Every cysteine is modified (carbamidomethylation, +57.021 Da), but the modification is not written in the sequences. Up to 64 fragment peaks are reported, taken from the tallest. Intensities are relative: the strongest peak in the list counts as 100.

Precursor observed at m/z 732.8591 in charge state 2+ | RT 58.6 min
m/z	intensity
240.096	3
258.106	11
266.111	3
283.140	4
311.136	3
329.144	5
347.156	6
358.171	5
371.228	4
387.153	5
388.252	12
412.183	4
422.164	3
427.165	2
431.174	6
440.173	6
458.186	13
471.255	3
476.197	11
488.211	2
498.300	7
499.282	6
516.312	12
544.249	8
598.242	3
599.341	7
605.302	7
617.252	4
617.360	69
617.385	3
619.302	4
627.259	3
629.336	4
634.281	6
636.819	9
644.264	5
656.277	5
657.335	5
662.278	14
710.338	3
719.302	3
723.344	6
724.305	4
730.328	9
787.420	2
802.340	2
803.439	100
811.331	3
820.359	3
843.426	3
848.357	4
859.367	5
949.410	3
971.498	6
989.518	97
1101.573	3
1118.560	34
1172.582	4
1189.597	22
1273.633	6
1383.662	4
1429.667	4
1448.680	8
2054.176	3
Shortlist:
1. SSTAEWWTQQIK	99%
Mods: none; Elemental formula: C66H97N17O21; Mass error: -0.6 ppm; Intensity explained: 75%; Bonds covered: 7 of 11; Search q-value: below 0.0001; Protein: alpha-glucosidase (LOC113068422, A0A6P6MKX0); Position in protein: 1349-1360; Neutral mass: 1463.704 Da
Fragment matches:
240.096	3	?
258.106	11	b3-H2O
266.111	3	?
283.140	4	?
311.136	3	?
329.144	5	b4-H2O
347.156	6	b4
358.171	5	int(TQQ)
371.228	4	y3-NH3
387.153	5	?
388.252	12	y3
412.183	4	?
422.164	3	?
427.165	2	?
431.174	6	?
440.173	6	?
458.186	13	b5-H2O
471.255	3	int(TQQI)
476.197	11	b5
488.211	2	int(TAEW)
498.300	7	y4-H2O
499.282	6	y4-NH3
516.312	12	y4
544.249	8	int(WTQQ)
598.242	3	?
599.341	7	?
605.302	7	?
617.252	4	?
617.360	69	y5
617.385	3	?
619.302	4	?
627.259	3	?
629.336	4	?
634.281	6	a6
636.819	9	y10-H2O++
644.264	5	b6-H2O
656.277	5	?
657.335	5	?
662.278	14	b6
710.338	3	?
719.302	3	?
723.344	6	?
724.305	4	?
730.328	9	?
787.420	2	?
802.340	2	?
803.439	100	y6
811.331	3	?
820.359	3	a7
843.426	3	?
848.357	4	b7
859.367	5	?
949.410	3	b8
971.498	6	y7-H2O
989.518	97	y7
1101.573	3	?
1118.560	34	y8
1172.582	4	?
1189.597	22	y9
1273.633	6	?
1383.662	4	?
1429.667	4	?
1448.680	8	?
2054.176	3	?

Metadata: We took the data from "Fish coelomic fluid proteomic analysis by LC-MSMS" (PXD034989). The sample was digested using trypsin. The experiment used timsTOF Pro as its mass spectrometer.